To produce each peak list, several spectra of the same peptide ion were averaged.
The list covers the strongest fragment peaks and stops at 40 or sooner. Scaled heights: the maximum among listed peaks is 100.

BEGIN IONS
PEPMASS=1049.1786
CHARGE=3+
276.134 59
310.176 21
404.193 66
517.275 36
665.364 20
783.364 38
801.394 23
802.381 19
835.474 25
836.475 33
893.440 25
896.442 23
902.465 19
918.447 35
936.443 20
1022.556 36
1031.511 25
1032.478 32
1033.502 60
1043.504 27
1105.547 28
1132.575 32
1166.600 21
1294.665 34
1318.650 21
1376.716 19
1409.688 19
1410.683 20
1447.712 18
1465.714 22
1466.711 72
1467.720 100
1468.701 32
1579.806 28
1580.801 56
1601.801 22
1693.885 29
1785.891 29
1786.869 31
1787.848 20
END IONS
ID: EQHGENKLPAQQPSPWWVHLWVC[+57.0215]YR - 0.90
PTMs: carbamidomethylation on C23
Calculated mass: 3144.5141 Da
Bond coverage: 8 of 24
Protein match: Magnesium-transporting ATPase, P-type 1 (mgtA, P0ABB8)
Taxon: Escherichia coli
Residues whose order the peaks leave open: E1-L8, A10-Q12, P13-S14, P15-W16, V18-H19, W21-R25
Peaks accounted for: 517.275: b9 2+; 783.364: y5; 801.394: y11 2+; 893.440: y13 2+; 896.442: y6; 918.447: b8-H2O; 936.443: b8; 1033.502: b9; 1043.504: prec-NH3 3+; 1105.547: y17 2+; 1132.575: y8; 1318.650: y9; 1601.801: y11; 1785.891: y13; 1786.869: y13 M+1; 1787.848: y13 M+2

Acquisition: Sample source (organism): Escherichia coli. Frag. method: HCD.